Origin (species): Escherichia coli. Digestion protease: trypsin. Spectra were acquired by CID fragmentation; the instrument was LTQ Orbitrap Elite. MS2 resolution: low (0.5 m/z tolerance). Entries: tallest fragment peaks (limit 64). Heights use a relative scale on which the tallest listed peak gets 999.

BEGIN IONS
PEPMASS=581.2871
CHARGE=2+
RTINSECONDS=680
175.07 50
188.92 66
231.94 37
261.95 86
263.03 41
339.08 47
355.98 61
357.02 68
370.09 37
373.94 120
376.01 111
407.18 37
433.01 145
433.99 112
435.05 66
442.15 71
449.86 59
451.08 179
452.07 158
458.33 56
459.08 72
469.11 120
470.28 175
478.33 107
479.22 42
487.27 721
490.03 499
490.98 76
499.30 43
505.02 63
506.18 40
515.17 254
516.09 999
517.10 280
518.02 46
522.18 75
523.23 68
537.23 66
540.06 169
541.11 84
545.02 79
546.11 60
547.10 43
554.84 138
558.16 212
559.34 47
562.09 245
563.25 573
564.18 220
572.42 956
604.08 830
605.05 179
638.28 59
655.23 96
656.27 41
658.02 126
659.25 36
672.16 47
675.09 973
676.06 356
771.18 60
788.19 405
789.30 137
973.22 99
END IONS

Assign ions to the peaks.
175.07 y1+ +R; 261.95 y2+ +S; 376.01 y3+ +N; 433.01 y4+ +G; 490.03 y5+ +G; 604.08 y6+ +N; 675.09 y7+ +A; 788.19 y8+ +L; 973.22 y10+ +GQ; 188.92 b2+ +ST; 373.94 b4+ +GQ; 558.16 b6+ +LA; 672.16 b7+ +N; 658.02 y7-NH3+; 771.18 y8-NH3+; 355.98 b4-H2O+; 357.02 b4-NH3+; 469.11 b5-H2O+; 540.06 b6-H2O+; 459.08 a5+; 487.27 y10++ or b5+; 572.42 parent-H2O++; 490.98 y5+ isotope; 559.34 b6+ isotope; 605.05 y6+ isotope; 676.06 y7+ isotope; 789.30 y8+ isotope

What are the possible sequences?
STGQLANGGNSR
Conf.: confident

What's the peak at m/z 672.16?
m/z: 672.16 | Ion: b7+ | Description: the first 7 residues (STGQLAN), charge 1+